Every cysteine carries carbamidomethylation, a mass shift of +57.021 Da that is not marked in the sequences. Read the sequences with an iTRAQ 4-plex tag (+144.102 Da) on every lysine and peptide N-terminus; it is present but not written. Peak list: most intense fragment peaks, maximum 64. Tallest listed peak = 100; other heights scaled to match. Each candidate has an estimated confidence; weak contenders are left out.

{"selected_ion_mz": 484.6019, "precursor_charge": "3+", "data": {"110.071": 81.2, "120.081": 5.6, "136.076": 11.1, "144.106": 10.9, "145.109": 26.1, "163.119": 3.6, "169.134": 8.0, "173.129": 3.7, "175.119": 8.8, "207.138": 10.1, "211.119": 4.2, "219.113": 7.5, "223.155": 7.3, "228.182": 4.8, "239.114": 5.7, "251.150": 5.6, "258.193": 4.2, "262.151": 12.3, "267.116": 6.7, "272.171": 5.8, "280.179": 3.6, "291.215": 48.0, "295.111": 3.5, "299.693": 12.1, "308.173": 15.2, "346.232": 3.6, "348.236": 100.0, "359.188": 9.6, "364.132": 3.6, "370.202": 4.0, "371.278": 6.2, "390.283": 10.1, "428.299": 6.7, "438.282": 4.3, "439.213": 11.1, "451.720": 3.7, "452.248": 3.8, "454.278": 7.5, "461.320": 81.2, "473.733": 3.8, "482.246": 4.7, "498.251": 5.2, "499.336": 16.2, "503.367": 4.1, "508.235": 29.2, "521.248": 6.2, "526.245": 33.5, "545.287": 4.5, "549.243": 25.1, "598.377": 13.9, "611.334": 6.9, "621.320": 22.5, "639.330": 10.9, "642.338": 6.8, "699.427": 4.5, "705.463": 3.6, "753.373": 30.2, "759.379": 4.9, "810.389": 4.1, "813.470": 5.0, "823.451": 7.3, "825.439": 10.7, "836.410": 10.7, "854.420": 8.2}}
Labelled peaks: 110.071 = imm H; 136.076 = imm Y; 145.109 = intact tag; 211.119 = int. TH-CO; 223.155 = int. HL-CO; 239.114 = int. TH; 251.150 = int. HL; 280.179 = a(1); 291.215 = y(1); 299.693 = y(4)++; 308.173 = b(1); 348.236 = y(2); 439.213 = b(2); 461.320 = y(3); 498.251 = a(3); 508.235 = b(3)-H2O; 526.245 = b(3); 598.377 = y(4); 611.334 = a(4); 621.320 = b(4)-H2O; 639.330 = b(4); 699.427 = y(5); 753.373 = b(5); 813.470 = y(6); 836.410 = b(6)-H2O; 854.420 = b(6)
Candidate sequences:
1. YMSINTHLGK (high)
PTMs: only the fixed ones; Monoisotopic mass: 1450.7846 Da; Share of listed intensity explained: 69%; Measured neutral mass: 1450.784 Da

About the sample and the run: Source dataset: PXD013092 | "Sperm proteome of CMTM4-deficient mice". The material is from Mus musculus. Experimental condition: material: sperm; itraq mix: Cmtm4 knockout and wild type. The digestion used trypsin. Spectra from Q Exactive.